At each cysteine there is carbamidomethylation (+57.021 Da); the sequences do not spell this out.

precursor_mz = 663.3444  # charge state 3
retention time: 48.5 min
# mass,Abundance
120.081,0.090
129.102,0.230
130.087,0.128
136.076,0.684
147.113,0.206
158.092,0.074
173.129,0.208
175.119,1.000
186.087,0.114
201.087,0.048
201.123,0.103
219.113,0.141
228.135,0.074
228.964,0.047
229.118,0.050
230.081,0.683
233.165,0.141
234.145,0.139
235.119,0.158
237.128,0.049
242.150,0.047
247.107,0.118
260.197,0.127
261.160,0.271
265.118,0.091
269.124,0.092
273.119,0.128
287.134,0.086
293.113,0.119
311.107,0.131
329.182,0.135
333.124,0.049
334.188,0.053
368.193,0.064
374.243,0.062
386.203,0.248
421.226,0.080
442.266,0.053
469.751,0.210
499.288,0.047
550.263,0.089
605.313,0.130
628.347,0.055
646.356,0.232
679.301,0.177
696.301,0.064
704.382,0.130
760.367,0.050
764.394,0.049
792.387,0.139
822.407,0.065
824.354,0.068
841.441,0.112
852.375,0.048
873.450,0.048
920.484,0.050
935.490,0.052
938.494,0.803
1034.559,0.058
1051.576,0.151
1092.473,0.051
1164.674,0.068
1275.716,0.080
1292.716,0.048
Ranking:
- YM[+15.9949]GQTVQIIPHVTDEIK (99%)
Mods: oxidation on M2
Chemical formula: C88H142N22O28S
Precursor mass error: +1.5 ppm
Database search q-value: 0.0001
Marked peaks: y1-H2O (129.102), y1-NH3 (130.087), immonium Y (136.076), y1 (147.113), b2-CH4SO (247.107), y2 (260.197), GQT-H2O internal (269.124), GQT internal (287.134), b2 (311.107), QTV internal (329.182), M[+15.9949]GQ internal (333.124), PHV internal (334.188), GQTV internal (386.203), y7++ (421.226), TVQI internal (442.266), y8++ (469.751), PHVTD internal (550.263), y5 (605.313), PHVTDE internal (679.301), b6 (696.301), y6 (704.382), b7-CH4SO (760.367), b7 (824.354), y7 (841.441), b8-CH4SO (873.450), y8-H2O (920.484), y8 (938.494), y9-NH3 (1034.559), y9 (1051.576), y10 (1164.674), y11 (1292.716)

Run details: Recorded for this sample: organism: Metallosphaera javensis; material: whole cells; treatment: none (host monoculture). Cleavage enzyme: trypsin. The fragmentation method was HCD, and the measurements were made on Orbitrap Exploris 480.